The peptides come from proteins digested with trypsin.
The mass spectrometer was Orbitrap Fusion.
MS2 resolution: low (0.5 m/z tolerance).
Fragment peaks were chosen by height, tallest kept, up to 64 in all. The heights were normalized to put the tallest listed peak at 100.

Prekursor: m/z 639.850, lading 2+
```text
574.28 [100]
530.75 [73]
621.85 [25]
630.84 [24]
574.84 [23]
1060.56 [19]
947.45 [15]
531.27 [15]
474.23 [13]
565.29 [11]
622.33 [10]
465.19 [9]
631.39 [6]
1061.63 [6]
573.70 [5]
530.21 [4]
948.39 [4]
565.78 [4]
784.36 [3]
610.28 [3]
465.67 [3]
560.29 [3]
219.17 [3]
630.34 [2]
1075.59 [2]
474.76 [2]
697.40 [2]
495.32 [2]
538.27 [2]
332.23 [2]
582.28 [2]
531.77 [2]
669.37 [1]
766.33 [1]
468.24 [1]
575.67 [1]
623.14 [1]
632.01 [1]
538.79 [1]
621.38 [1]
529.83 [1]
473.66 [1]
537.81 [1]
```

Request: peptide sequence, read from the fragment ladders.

The precursor, m/z 639.850 with charge state 2+, has neutral mass 1277.685 Da.

b series, reading in from the N-terminus, initial value a proton (1.007):
b1 468.24: +467.23 = Y with the terminal +304.21
b3 610.28: +142.04 = tentatively A + A
b4 697.40: +87.12 = S
b5 784.36: +86.96 = S
b6 947.45: +163.09 = Y
b7 1060.56: +113.11 = L/I
MH+ less water exceeds the last b ion by 200.12, corresponding to possibly A + E, or L/I + S, or T + V

That gives [+304.2071]-Y[142.04 Da]SSYL[200.12 Da]; these steps do not settle the rest. I and L are not distinguished.

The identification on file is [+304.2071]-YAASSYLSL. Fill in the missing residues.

The gap of 142.04 is AA, calculated 142.074.
The gap of 200.12 is SL, calculated 200.116.
Total: 1277.683 Da calculated, 1277.685 Da from the precursor.

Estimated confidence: very strong
Annotated peaks: y2 219.17, y3 332.23, b1 468.24, b3 610.28, p-H2O(2+) 630.84, b4 697.40, b5 784.36, b6 947.45, b6+i 948.39, b7 1060.56, b7+i 1061.63